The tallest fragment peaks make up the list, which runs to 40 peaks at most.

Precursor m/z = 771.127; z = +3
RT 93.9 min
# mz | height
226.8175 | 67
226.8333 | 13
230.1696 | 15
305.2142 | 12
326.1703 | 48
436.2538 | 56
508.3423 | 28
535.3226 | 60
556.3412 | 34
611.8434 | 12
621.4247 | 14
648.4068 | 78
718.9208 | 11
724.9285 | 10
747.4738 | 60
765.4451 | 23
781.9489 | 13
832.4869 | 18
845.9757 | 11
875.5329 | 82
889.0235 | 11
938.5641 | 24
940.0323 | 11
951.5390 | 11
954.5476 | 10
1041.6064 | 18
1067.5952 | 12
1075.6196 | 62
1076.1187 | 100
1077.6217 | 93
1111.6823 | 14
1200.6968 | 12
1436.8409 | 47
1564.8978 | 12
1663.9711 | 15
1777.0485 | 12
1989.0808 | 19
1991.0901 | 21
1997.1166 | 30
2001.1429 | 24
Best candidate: unassigned

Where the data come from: Proteolysis was carried out with trypsin. Instrument: Orbitrap Fusion Lumos.